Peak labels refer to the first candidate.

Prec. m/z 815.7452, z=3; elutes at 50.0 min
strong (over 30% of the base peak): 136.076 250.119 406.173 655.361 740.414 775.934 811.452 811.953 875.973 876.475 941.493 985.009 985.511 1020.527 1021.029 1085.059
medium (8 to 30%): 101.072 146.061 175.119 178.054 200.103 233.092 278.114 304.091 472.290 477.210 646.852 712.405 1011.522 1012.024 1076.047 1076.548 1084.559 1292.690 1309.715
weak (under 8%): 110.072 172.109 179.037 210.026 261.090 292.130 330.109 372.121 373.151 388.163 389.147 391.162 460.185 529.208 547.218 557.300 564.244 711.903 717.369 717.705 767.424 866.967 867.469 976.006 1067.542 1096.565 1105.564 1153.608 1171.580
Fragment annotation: 175.119 = y1, 472.290 = y4, 557.300 = y10^2+, 1309.715 = y12, 655.361 = y12^2+, 711.903 = y13^2+, 740.414 = y14^2+, 775.934 = y15^2+, 811.452 = y16^2+, 875.973 = y17^2+, 941.493 = y18^2+, 985.009 = y19^2+, 1020.527 = y20^2+, 1084.559 = y21^2+, 278.114 = b2, 406.173 = b3, 477.210 = b4, 564.244 = b5, 1096.565 = y10-17, 1292.690 = y12-17, 646.852 = y12-17^2+, 767.424 = y15-17^2+, 866.967 = y17-18^2+, 976.006 = y19-18^2+, 1011.522 = y20-18^2+, 1012.024 = y20-17^2+, 1076.047 = y21-17^2+, 261.090 = b2-17, 388.163 = b3-18, 389.147 = b3-17, 460.185 = b4-17, 547.218 = b5-17, 250.119 = a2, 172.109 = internal QA-28, 200.103 = internal QA, 292.130 = internal YQ, 101.072 = immonium Q, 110.072 = immonium H, 136.076 = immonium Y, 712.405 = y13^2+ M+1, 811.953 = y16^2+ M+1, 867.469 = y17-18^2+ M+1, 876.475 = y17^2+ M+1, 985.511 = y19^2+ M+1, 1021.029 = y20^2+ M+1, 1076.548 = y21-17^2+ M+1, 1085.059 = y21^2+ M+1
Top candidate: NYQASMEAAGIPVSFGGHRPLSR
How sure: firm, 99%
Modifications: none; Theoretical neutral mass: 2444.2019 Da; Precursor error: +4.8 ppm; Share of listed intensity explained: 91%; Backbone bonds with an ion: 13 of 22; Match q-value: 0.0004; Source protein: Histone deacetylase 4 (HDAC4, P56524); Location: 607-629; Precursor neutral mass: 2444.214 Da; Order not shown by the fragments: N1-Y2, P12-V13, S14-R19, P20-S22

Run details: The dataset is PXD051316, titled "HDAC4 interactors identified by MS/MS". The sample derives from Homo sapiens. The sample: strain: SK-LMS-1; material: cell lysate; genotype: HDAC4-GFP expression; treatment: HDAC4-GFP pull-down (GFP-Trap beads); extract: immunoprecipitate, in-gel trypsin digest; method: nano LC-MS/MS, Top20 data-dependent acquisition. Peptides were produced with trypsin as the protease. MS2 fragmentation method: HCD.